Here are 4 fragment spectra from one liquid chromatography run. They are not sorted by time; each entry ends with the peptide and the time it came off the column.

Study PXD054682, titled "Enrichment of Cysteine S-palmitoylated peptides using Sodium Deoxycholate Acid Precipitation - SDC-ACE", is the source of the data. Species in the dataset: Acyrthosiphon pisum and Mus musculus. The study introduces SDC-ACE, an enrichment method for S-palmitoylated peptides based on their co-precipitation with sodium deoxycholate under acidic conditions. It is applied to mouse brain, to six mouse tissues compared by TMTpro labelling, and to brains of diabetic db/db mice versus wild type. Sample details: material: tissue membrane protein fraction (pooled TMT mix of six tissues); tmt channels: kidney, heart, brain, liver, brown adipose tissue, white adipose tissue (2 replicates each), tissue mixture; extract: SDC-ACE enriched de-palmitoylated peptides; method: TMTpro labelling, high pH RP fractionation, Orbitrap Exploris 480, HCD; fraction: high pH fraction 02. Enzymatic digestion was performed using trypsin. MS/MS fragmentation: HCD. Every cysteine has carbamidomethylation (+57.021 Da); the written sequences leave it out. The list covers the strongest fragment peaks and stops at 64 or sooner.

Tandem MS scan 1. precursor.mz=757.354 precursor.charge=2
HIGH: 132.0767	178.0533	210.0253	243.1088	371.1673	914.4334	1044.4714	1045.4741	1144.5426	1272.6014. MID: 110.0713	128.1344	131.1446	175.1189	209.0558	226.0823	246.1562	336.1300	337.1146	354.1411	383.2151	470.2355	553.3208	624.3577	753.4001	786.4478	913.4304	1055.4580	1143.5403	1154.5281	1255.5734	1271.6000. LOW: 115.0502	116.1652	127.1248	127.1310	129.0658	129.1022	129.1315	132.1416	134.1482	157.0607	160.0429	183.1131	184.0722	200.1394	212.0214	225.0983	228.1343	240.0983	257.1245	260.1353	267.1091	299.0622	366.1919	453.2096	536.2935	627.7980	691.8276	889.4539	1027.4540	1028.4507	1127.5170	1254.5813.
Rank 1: NQQVMCEAGLHAR 99%
Peaks accounted for: 110.07 [imm. H], 175.12 [y1], 225.10 [b2-H2O], 226.08 [b2-NH3], 243.11 [b2], 246.16 [y2], 354.14 [b3-NH3], 366.19 [y3-NH3], 371.17 [b3], 383.22 [y3], 453.21 [b4-NH3], 470.24 [b4], 536.29 [y5-NH3], 553.32 [y5], 624.36 [y6], 753.40 [y7], 913.43 [y8], 1027.45 [y9-NH3], 1028.45 [y9-NH3 isotope], 1044.47 [y9], 1143.54 [y10], 1254.58 [y11-NH3], 1271.60 [y11]
Retention time: 37.3 min

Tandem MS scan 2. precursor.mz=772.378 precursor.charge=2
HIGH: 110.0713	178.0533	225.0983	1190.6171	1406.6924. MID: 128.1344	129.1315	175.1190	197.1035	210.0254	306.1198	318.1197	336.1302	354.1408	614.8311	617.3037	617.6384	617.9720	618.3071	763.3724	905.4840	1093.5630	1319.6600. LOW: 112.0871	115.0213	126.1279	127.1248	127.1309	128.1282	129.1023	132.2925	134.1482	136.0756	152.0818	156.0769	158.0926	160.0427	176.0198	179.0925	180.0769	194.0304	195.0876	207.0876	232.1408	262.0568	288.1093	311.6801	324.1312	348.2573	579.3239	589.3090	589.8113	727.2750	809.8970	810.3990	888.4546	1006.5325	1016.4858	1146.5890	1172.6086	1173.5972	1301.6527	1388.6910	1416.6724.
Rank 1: HSEPSTPTQYGALR 99%
Peaks accounted for: 110.07 [imm. H], 112.09 [imm. R-NH3], 136.08 [imm. Y], 158.09 [y1-NH3], 175.12 [y1], 197.10 [a2], 207.09 [b2-H2O], 225.10 [b2], 336.13 [b3-H2O], 354.14 [b3], 579.32 [y5], 763.37 [parent-H2O²⁺], 888.45 [y8-NH3], 905.48 [y8], 1006.53 [y9], 1093.56 [y10], 1172.61 [y11-H2O], 1173.60 [y11-NH3], 1190.62 [y11], 1301.65 [y12-H2O], 1319.66 [y12], 1388.69 [y13-H2O], 1406.69 [y13]
Retention time: 39.4 min

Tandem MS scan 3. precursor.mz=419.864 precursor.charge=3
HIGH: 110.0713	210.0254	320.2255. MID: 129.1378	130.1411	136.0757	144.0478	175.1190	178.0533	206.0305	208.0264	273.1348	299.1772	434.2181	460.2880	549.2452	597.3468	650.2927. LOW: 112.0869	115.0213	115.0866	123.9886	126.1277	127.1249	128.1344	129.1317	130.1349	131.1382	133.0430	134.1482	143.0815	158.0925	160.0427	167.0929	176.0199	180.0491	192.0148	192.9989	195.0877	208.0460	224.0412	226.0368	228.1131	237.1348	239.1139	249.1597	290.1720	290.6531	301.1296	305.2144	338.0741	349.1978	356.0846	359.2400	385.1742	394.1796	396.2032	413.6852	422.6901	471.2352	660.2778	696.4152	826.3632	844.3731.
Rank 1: HYLGHTDCVR 99%
Peaks accounted for: 110.07 [imm. H], 112.09 [imm. R-NH3], 133.04 [imm. C(cam)], 136.08 [imm. Y], 158.09 [y1-NH3], 175.12 [y1], 273.13 [a2], 301.13 [b2], 385.17 [y6-H2O²⁺], 394.18 [y6²⁺], 396.20 [b3-H2O], 413.69 [y7-H2O²⁺], 422.69 [y7²⁺], 434.22 [y3], 471.24 [b4], 549.25 [y4], 650.29 [y5], 826.36 [y7-H2O], 844.37 [y7]
Retention time: 22.1 min

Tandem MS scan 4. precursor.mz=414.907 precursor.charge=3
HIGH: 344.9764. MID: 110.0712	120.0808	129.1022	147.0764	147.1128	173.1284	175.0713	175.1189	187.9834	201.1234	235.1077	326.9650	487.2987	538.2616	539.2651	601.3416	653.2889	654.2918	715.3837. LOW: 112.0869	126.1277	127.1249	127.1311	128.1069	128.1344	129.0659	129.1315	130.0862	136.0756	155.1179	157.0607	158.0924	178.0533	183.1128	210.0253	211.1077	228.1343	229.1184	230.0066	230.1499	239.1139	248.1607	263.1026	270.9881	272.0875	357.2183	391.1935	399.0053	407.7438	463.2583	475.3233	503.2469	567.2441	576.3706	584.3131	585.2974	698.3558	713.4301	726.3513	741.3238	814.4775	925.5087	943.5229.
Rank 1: VTVETHTKVTK 99%
Peaks accounted for: 110.07 [imm. H], 129.10 [y1-H2O], 130.09 [y1-NH3], 147.11 [y1], 173.13 [a2], 183.11 [b2-H2O], 201.12 [b2], 230.15 [y2-H2O], 248.16 [y2], 357.22 [y6²⁺], 407.74 [y7²⁺], 463.26 [y8-H2O²⁺], 475.32 [y4], 576.37 [y5], 713.43 [y6], 814.48 [y7], 925.51 [y8-H2O], 943.52 [y8]
Retention time: 20.8 min